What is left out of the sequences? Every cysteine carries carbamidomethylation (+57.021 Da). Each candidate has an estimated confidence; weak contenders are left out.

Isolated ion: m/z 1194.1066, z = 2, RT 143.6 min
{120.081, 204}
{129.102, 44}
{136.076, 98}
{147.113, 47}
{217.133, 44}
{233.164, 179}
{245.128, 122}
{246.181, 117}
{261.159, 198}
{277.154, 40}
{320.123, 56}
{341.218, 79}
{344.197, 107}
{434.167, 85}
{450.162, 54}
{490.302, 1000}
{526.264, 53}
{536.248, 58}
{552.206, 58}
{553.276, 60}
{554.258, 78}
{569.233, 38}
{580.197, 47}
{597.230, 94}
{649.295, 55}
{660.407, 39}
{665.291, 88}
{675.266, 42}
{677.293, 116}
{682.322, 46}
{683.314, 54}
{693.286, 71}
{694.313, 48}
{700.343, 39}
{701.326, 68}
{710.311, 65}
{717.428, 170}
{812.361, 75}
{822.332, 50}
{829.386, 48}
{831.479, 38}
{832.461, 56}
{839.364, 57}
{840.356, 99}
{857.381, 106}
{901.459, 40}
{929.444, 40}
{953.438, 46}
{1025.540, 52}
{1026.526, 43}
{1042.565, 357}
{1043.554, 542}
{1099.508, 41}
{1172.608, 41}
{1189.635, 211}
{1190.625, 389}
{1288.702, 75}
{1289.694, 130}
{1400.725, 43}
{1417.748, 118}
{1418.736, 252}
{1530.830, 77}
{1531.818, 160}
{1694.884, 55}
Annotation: 490.302 is y4 | 1042.565 is y10 | 1189.635 is y11 | 120.081 is imm(F) | 261.159 is b2 | 233.164 is a2 | 717.428 is y7 | 245.128 is FP internal | 1417.748 is y13 | 246.181 is y2 | 677.293 is b6-17 | 344.197 is VFP internal | 857.381 is b7 | 840.356 is b7-17 | 136.076 is imm(Y) | 434.167 is FGDN internal | 1530.830 is y14 | 1288.702 is y12 | 553.276 is PNNGGI internal | 839.364 is b7-18 | 320.123 is FGD internal | 450.162 is GDNY internal | 1025.540 is y10-17 | 829.386 is a7 | 694.313 is b6 | 147.113 is y1 | 953.438 is b8-17 | 129.102 is y1-18 | 217.133 is FP-28 internal | 1400.725 is y13-17 | 1172.608 is y11-17 | 1099.508 is b9 | 277.154 is YI internal | 660.407 is y6 | 831.479 is y8
Shortlist:
- FLFGDNYIEVFPNNGGIPFVK	99%
Modifications: none
Chemical formula: C116H163N25O30
Mass error: -0.5 ppm
Matched intensity: 60%
Bond coverage: 13 of 20
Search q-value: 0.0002

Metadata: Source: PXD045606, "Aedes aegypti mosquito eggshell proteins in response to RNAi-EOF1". The sample was taken from Aedes aegypti aegypti. Eggshells enriched by Dounce homogenization and filtration, extracted in 6 M guanidine HCl, ethanol precipitated, run 1 cm into SDS-PAGE gel, in-gel trypsin/LysC digestion, Q Exactive Plus nanoESI LC-MS/MS. Sample conditions: material: eggshell from mature ovarian follicles; extract: 6 M guanidine hydrochloride extraction, gel band; time: 4 days after blood meal. The proteins had been digested by trypsin. The peptides were measured on Q Exactive Plus.